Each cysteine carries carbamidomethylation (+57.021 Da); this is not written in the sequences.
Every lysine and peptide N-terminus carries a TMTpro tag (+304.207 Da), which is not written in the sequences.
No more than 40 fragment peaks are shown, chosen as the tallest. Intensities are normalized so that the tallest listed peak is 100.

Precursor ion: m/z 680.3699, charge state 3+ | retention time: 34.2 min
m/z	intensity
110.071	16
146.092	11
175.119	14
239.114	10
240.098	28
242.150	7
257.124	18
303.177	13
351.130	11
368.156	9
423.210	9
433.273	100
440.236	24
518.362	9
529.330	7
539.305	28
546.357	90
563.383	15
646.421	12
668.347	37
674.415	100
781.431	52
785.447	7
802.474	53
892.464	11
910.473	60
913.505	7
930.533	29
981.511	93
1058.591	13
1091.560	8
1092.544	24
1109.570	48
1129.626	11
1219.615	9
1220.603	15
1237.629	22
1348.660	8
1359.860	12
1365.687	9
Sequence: QLQQQQAELEVHQR, secure
Mods: only the fixed ones | Calculated mass: 2038.0880 Da | Mass error: -0.1 ppm | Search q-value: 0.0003 | Species: Rattus norvegicus | Measured neutral mass: 2038.088 Da | Order not fixed by the main ion series: none
Assigned peaks: 175.119: y1, 303.177: y2, 440.236: y3, 539.305: y4, 668.347: y5, 781.431: y6, 910.473: y7, 981.511: y8, 1109.570: y9, 1237.629: y10, 1365.687: y11, 433.273: b1, 546.357: b2, 674.415: b3, 802.474: b4, 930.533: b5, 1058.591: b6, 1129.626: b7, 423.210: y3-NH3, 892.464: y7-H2O, 1091.560: y9-H2O, 1092.544: y9-NH3, 1219.615: y10-H2O, 1220.603: y10-NH3, 1348.660: y11-NH3, 529.330: b2-NH3, 785.447: b4-NH3, 913.505: b5-NH3, 518.362: a2, 646.421: a3, 242.150: internal LQ, 257.124: internal QQ, 110.071: imm(H)

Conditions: Species: Rattus norvegicus. Sample details: material: hippocampus; time: aged (70 weeks old at start); tmt mix: ethanol gavage and water gavage rats; fraction: 15. Digested with trypsin. Instrument used: Q Exactive HF.